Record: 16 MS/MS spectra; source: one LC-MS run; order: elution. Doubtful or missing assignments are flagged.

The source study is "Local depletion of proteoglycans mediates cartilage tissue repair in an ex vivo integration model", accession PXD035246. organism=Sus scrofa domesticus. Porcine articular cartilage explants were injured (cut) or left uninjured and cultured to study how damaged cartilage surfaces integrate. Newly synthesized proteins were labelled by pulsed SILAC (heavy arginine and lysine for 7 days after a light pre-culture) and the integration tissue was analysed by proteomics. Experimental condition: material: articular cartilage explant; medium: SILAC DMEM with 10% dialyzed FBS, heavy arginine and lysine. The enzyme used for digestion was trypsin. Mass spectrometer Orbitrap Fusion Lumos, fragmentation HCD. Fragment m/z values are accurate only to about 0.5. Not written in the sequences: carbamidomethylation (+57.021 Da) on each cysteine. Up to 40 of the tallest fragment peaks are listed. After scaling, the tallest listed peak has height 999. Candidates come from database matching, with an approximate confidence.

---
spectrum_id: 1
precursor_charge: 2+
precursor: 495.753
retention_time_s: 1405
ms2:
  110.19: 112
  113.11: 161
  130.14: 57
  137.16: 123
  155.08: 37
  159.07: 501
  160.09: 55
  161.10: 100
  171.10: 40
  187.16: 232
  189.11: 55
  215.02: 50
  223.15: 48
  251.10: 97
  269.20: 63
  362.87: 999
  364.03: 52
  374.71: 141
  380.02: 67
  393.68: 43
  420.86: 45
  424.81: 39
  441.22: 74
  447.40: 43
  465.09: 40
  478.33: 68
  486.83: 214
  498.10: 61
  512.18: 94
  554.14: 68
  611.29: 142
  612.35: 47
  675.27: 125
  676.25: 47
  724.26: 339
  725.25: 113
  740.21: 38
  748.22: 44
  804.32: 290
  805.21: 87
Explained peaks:
155.08 → y1 +K[+8.0142]
269.20 → y2 +N
441.22 → y4 +TA
512.18 → y5 +A
675.27 → y6 +Y
804.32 → y7 +E
187.16 → b2 +SV
137.16 → y1-H2O
251.10 → y2-H2O
159.07 → a2
486.83 → precursor-H2O(2+)
676.25 → y6 isotope
805.21 → y7 isotope
Plausible peptides: {"SVEYATANK[+8.0142]": "99%"}
Molecular formula: C36[13C]6H67N9[15N]2O16
Monoisotopic mass: 989.4909 Da
Backbone bonds with an ion: 6 of 8
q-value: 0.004

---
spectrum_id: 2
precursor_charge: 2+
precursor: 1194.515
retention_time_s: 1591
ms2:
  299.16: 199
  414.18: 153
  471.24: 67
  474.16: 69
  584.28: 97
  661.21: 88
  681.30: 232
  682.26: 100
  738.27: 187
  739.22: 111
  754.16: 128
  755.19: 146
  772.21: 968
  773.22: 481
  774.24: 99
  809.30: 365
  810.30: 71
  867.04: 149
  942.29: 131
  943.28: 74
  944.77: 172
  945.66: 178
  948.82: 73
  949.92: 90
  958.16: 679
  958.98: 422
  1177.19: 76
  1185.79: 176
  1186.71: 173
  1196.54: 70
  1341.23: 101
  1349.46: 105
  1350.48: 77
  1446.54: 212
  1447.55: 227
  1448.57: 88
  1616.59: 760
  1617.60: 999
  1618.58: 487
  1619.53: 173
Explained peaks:
414.18 → y4
471.24 → y5 +G
584.28 → y6 +P[+15.9949]
681.30 → y7 +P
738.27 → y8 +G
809.30 → y9 +A
1349.46 → y15
1446.54 → y16 +P
1616.59 → y18 +P[+15.9949]G
958.16 → y21(2+) +P[+15.9949]GQ
474.16 → b5
772.21 → b8 +P[+15.9949]GQ
942.29 → b10 +P[+15.9949]G
299.16 → y3-H2O
948.82 → y21-H2O(2+)
754.16 → b8-H2O
755.19 → b8-NH3
682.26 → y7 isotope
739.22 → y8 isotope
773.22 → b8 isotope
810.30 → y9 isotope
943.28 → b10 isotope
1350.48 → y15 isotope
1447.55 → y16 isotope
Plausible peptides: {"GEDGDP[+15.9949]GQP[+15.9949]GPP[+15.9949]GPSGEAGPP[+15.9949]GPP[+15.9949]GK": "35%"}

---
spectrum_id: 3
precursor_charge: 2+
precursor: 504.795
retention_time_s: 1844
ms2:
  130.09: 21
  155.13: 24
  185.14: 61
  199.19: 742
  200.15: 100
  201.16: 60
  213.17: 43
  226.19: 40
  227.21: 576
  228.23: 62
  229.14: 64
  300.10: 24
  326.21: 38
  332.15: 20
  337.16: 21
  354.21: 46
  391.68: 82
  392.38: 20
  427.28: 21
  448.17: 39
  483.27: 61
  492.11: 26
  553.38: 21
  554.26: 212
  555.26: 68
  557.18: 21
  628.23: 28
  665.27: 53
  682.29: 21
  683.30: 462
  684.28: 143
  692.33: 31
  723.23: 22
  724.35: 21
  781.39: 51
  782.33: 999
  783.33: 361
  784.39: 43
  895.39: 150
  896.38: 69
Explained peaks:
155.13 → y1 +K[+8.0142]
226.19 → y2 +A
354.21 → y3 +Q
483.27 → y4 +E
554.26 → y5 +A
683.30 → y6 +E
782.33 → y7 +V
391.68 → y7(2+)
895.39 → y8 +L
448.17 → y8(2+)
227.21 → b2 +LL
326.21 → b3 +V
337.16 → y3-NH3
665.27 → y6-H2O
199.19 → a2
427.28 → a4
555.26 → y5 isotope
684.28 → y6 isotope
896.38 → y8 isotope
Plausible peptides: {"LLVEAEQAK[+8.0142]": "99%"}
Molecular formula: C38[13C]6H77N9[15N]2O15
Monoisotopic mass: 1007.5743 Da
Backbone bonds with an ion: 8 of 8
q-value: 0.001

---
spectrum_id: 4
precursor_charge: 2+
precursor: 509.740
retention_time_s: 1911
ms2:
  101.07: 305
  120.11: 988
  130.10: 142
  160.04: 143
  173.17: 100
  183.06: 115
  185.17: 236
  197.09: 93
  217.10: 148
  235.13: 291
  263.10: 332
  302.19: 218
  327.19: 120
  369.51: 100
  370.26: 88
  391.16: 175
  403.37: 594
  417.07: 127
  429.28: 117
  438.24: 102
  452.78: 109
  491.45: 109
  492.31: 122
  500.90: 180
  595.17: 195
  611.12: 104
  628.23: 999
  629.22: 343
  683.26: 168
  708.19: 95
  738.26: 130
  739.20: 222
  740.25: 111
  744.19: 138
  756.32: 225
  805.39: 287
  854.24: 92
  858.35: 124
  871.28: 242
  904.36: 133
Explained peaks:
302.19 → y2 +FK[+8.0142]
417.07 → y3 +D
628.23 → y5 +PN
756.32 → y6 +Q
871.28 → y7 +D
263.10 → b2 +FD
391.16 → b3 +Q
235.13 → a2
500.90 → precursor-H2O(2+)
629.22 → y5 isotope
Plausible peptides: {"FDQPNDFK[+8.0142]": "99%"}
Molecular formula: C40[13C]6H63N9[15N]2O15
Monoisotopic mass: 1017.4647 Da
Backbone bonds with an ion: 5 of 7
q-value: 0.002

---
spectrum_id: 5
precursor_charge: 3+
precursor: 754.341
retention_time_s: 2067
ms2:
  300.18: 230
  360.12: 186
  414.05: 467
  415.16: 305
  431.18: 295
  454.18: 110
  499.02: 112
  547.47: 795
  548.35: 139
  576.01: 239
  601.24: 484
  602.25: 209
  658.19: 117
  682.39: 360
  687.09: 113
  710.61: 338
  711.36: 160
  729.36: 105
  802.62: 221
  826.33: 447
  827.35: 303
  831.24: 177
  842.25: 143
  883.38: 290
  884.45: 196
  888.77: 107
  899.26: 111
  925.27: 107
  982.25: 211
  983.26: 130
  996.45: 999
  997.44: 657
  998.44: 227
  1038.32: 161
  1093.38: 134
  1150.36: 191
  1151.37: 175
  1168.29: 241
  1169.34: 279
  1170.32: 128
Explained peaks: none
Plausible peptides: no peptide assigned

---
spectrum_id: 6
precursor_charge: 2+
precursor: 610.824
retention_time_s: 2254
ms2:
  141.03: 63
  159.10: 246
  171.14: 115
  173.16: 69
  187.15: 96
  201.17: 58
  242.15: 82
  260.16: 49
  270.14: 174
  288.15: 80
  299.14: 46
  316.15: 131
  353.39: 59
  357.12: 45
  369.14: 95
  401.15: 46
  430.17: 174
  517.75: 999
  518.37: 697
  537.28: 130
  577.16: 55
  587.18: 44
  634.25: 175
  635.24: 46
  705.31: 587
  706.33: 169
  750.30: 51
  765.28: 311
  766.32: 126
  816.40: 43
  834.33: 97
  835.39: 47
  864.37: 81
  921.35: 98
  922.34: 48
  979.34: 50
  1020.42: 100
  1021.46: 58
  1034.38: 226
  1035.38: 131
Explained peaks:
537.28 → y5
705.31 → y7 +PA
353.39 → y7(2+)
834.33 → y8 +E
1020.42 → y9 +W
201.17 → b2 +VT
260.16 → y5-H2O(2+)
816.40 → y8-H2O
369.14 → b3-H2O
173.16 → a2
159.10 → W immonium
706.33 → y7 isotope
835.39 → y8 isotope
1021.46 → y9 isotope
Plausible peptides: {"VTWEPAPGEVK[+8.0142]": "75%"}

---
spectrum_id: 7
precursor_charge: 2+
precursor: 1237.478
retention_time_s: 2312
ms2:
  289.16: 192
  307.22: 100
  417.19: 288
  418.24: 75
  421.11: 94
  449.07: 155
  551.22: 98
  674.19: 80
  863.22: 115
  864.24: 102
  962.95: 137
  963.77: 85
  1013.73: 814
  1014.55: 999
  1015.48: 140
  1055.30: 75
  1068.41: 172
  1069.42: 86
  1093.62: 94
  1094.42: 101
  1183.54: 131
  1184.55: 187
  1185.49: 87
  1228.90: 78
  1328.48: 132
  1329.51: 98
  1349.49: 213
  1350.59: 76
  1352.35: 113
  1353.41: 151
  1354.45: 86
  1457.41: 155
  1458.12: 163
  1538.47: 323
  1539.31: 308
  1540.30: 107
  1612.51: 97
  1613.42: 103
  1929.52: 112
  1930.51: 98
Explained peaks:
307.22 → y2 +CK
551.22 → y4 +DE
1183.54 → y9
1353.41 → y11 +GI
1013.73 → y18(2+)
1093.62 → y19(2+) +C
289.16 → b3 +CGA
449.07 → b4 +C
863.22 → b8
421.11 → a4
1354.45 → y11 isotope
Plausible peptides: {"CGACPPGYSGNGIQ[+0.9840]CEDVDECK": "35%", "CGACPPGYSGN[+0.9840]GIQCEDVDECK": "30%", "CGACPPGYSGNGIQCEDVDECK with an M+1 precursor": "5%"}

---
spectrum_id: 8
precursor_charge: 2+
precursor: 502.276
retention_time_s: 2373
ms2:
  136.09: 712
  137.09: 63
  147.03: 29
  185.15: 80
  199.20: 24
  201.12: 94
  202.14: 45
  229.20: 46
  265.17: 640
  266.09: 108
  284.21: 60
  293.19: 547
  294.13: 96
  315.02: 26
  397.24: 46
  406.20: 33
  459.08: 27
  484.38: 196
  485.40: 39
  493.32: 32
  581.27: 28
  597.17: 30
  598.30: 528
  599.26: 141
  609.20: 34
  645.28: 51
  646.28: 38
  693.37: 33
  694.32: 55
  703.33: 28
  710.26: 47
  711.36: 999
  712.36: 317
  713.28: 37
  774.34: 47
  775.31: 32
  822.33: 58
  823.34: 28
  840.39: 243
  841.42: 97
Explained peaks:
185.15 → y1 +R[+10.0083]
284.21 → y2 +V
397.24 → y3 +L
484.38 → y4 +S
598.30 → y5 +N
711.36 → y6 +I
840.39 → y7 +E
293.19 → b2 +YE
406.20 → b3 +I
581.27 → y5-NH3
693.37 → y6-H2O
694.32 → y6-NH3
822.33 → y7-H2O
703.33 → b6-NH3
265.17 → a2
493.32 → precursor-H2O(2+)
485.40 → y4 isotope
599.26 → y5 isotope
712.36 → y6 isotope
823.34 → y7-H2O isotope
841.42 → y7 isotope
Plausible peptides: {"YEINSLVR[+10.0083]": "99%"}
Molecular formula: C38[13C]6H72N8[15N]4O14
Monoisotopic mass: 1002.5374 Da
Backbone bonds with an ion: 7 of 7
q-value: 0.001

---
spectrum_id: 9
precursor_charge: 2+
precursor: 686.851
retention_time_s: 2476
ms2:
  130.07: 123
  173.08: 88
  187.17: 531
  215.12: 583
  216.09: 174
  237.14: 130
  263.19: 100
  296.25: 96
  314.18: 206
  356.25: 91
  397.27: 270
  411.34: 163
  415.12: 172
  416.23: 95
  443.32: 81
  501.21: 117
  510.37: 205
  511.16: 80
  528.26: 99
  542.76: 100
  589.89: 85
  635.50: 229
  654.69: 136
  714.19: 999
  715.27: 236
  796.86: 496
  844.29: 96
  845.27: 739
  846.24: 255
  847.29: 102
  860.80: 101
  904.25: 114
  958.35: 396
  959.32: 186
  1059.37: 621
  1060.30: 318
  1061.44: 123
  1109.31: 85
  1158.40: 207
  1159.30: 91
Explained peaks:
714.19 → y6
845.27 → y7 +M
958.35 → y8 +I
1059.37 → y9 +T
1158.40 → y10 +V
215.12 → b2 +TL
314.18 → b3 +V
415.12 → b4 +T
528.26 → b5 +I
397.27 → b4-H2O
510.37 → b5-H2O
187.17 → a2
715.27 → y6 isotope
846.24 → y7 isotope
959.32 → y8 isotope
1060.30 → y9 isotope
1159.30 → y10 isotope
Plausible peptides: {"TLVTIMPQGSCR[+10.0083]": "90%"}
Molecular formula: C50[13C]6H99N13[15N]4O18S2
Monoisotopic mass: 1371.6878 Da
Backbone bonds with an ion: 5 of 11
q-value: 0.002

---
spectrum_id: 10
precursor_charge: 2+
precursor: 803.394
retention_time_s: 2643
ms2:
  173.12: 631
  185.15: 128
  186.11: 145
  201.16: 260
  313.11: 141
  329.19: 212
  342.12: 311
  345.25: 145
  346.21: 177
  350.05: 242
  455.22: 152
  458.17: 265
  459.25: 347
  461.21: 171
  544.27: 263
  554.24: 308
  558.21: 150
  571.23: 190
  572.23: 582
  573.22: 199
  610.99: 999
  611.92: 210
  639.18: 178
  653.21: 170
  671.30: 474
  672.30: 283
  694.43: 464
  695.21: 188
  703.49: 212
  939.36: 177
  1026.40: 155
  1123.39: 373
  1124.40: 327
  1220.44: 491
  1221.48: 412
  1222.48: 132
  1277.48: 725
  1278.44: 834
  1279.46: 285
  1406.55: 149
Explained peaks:
185.15 → y1 +R[+10.0083]
461.21 → y3 +FE
939.36 → y7
1026.40 → y8 +S
1123.39 → y9 +P
1220.44 → y10 +P
610.99 → y10(2+)
1277.48 → y11 +G
703.49 → y12(2+) +Q
201.16 → b2 +TV
329.19 → b3 +Q
694.43 → y12-H2O(2+)
173.12 → a2
455.22 → a5
639.18 → y11(2+) or a7
1124.40 → y9 isotope
1221.48 → y10 isotope
Plausible peptides: {"TVQGPPSSDYIFER[+10.0083]": "99%"}
Molecular formula: C65[13C]6H106N14[15N]4O24
Monoisotopic mass: 1604.7710 Da
Backbone bonds with an ion: 8 of 13
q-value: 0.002

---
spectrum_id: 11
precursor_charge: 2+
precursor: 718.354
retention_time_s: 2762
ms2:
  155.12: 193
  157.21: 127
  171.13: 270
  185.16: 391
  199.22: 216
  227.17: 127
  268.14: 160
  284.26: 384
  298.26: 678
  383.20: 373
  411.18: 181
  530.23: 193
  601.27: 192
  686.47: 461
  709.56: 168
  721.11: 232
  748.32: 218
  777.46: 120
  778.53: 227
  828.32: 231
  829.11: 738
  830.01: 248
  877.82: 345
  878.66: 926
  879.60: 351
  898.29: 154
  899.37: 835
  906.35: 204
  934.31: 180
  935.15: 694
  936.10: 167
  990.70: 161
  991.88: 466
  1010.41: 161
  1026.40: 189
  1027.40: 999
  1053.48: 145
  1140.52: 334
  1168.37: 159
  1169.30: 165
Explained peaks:
601.27 → y6
748.32 → y7 +F
1053.48 → y10 +M[+15.9949]SA
1168.37 → y11 +D
155.12 → b2 +PG
268.14 → b3 +I
383.20 → b4 +D
530.23 → y5 or b5
906.35 → b9 or y9
709.56 → precursor-H2O(2+)
Plausible peptides: {"PGIDM[+15.9949]SAFAGLGQR": "90%"}
Molecular formula: C61H98N18O20S
Monoisotopic mass: 1434.6925 Da
Backbone bonds with an ion: 5 of 13
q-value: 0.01

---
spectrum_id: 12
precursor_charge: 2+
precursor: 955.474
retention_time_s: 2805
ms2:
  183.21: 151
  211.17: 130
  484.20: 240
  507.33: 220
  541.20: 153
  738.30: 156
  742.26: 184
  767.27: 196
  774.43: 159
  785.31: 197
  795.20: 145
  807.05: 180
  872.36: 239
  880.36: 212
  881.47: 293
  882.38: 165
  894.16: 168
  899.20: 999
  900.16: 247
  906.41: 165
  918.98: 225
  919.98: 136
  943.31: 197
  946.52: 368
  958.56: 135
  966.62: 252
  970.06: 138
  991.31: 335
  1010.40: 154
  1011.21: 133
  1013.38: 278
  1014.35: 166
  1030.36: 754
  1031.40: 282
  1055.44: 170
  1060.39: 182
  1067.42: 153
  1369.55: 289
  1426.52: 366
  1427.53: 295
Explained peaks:
785.31 → y7
872.36 → y8 +S
943.31 → y9 +A
1030.36 → y10 +S
1369.55 → y13 +PEI
1426.52 → y14 +G
807.05 → y16(2+) +GE
899.20 → y18(2+) +PS
211.17 → b2 +LP
484.20 → b5 +SGE
541.20 → b6 +G
767.27 → b8 +PE
880.36 → b9 +I
1013.38 → y10-NH3
183.21 → a2
1010.40 → a11
946.52 → precursor-H2O(2+)
1014.35 → y10-NH3 isotope
1031.40 → y10 isotope
1427.53 → y14 isotope
Plausible peptides: {"LPSGEGPEISASGVEDLSR[+10.0083]": "35%", "LPSGEGPEISASGVEDISR[+10.0083]": "30%", "IPSGEGPELSASGVEDLSR[+10.0083]": "30%"}

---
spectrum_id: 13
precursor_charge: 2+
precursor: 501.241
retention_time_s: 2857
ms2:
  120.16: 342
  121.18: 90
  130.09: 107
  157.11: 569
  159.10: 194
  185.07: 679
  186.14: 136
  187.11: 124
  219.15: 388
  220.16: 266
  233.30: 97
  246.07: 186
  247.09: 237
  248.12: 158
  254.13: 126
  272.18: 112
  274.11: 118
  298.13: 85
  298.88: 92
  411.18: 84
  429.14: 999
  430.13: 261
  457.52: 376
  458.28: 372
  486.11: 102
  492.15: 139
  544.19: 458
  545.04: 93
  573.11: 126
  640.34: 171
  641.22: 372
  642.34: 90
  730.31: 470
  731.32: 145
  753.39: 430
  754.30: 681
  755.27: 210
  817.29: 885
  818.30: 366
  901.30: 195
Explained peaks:
429.14 → y3 +PFR[+10.0083]
544.19 → y4 +D
730.31 → y5 +W
817.29 → y6 +S
457.52 → y7(2+) +P
272.18 → b3 +SPS
573.11 → b5 +WD
411.18 → y3-H2O
254.13 → b3-H2O
157.11 → a2
185.07 → y1 or b2
492.15 → precursor-H2O(2+)
120.16 → F immonium
159.10 → W immonium
430.13 → y3 isotope
545.04 → y4 isotope
731.32 → y5 isotope
818.30 → y6 isotope
Plausible peptides: {"SPSWDPFR[+10.0083]": "99%"}
Molecular formula: C40[13C]6H62N8[15N]4O13
Monoisotopic mass: 1000.4642 Da
Backbone bonds with an ion: 5 of 7
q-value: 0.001

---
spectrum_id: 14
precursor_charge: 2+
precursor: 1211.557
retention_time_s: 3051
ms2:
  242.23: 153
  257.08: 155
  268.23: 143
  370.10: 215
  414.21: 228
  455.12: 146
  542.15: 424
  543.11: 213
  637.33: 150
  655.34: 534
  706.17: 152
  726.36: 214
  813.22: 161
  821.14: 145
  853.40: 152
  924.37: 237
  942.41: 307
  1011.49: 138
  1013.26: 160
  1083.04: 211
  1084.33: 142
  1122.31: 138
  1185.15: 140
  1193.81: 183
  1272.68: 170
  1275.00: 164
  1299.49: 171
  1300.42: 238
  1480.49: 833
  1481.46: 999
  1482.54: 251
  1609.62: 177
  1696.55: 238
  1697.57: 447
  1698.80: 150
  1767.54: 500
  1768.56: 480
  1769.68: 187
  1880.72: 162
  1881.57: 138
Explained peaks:
1011.49 → y8
1480.49 → y12
1609.62 → y13 +E
1696.55 → y14 +S
1767.54 → y15 +A
1880.72 → y16 +I
414.21 → b4
542.15 → b5 +Q
655.34 → b6 +I
726.36 → b7 +A
813.22 → b8 +S
942.41 → b9 +E
1122.31 → y9-H2O
268.23 → b3-H2O
637.33 → b6-H2O
924.37 → b9-H2O
1768.56 → y15 isotope
1881.57 → y16 isotope
Plausible peptides: {"ATLQQIASEPQDEHVDYVESY": "90%"}
Molecular formula: C105H156N26O40
Monoisotopic mass: 2421.0972 Da
Backbone bonds with an ion: 7 of 20

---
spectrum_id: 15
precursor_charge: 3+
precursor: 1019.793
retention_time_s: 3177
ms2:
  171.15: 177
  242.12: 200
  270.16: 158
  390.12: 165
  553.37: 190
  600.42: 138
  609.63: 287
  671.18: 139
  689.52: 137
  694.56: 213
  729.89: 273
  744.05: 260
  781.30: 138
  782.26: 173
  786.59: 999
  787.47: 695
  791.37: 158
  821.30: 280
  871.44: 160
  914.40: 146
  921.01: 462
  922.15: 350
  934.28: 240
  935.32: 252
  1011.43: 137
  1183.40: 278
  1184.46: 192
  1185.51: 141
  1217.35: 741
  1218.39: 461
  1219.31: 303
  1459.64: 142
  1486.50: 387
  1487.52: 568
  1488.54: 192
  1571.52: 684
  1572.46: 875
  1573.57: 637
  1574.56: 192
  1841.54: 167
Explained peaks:
781.30 → y6
1011.43 → y8 +MV
1183.40 → y10 +GD
729.89 → y13(2+) +GSM
1571.52 → y14 +P[+15.9949]
786.59 → y14(2+)
921.01 → y17(2+) +P[+15.9949]GV
934.28 → b11
1217.35 → b14 +P[+15.9949]GL
609.63 → b14(2+)
694.56 → b16(2+) +P[+15.9949]G
1486.50 → b17 +V
744.05 → b17(2+)
242.12 → y2-H2O
791.37 → b18-H2O(2+)
1184.46 → y10 isotope
Plausible peptides: {"GHP[+15.9949]GSP[+15.9949]GPAGSP[+15.9949]GLP[+15.9949]GVP[+15.9949]GSMGDMVNYDEIK": "35%"}

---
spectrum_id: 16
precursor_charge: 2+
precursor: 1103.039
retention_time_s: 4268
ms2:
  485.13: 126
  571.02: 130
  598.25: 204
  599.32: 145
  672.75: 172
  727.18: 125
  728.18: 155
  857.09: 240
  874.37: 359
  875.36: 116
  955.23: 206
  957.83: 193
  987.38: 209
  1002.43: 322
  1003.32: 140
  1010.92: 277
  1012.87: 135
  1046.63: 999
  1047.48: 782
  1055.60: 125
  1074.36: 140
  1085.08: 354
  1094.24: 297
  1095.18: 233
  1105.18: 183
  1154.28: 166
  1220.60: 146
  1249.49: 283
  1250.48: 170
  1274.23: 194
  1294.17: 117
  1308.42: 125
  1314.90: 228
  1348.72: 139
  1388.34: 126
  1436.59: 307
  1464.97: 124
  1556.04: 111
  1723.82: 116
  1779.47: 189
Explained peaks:
485.13 → y5
598.25 → y6 +L
727.18 → y7 +E
874.37 → y8 +F
987.38 → y9 +I
1249.49 → y11 +FD
1348.72 → y12 +V
1046.63 → y20(2+)
857.09 → b9
1094.24 → precursor-H2O(2+)
875.36 → y8 isotope
1250.48 → y11 isotope
Plausible peptides: {"IPESGGDNSVFDIFELTGAAR[+10.0083]": "90%"}
Molecular formula: C90[13C]6H147N21[15N]4O34
Monoisotopic mass: 2204.0625 Da
Backbone bonds with an ion: 8 of 20
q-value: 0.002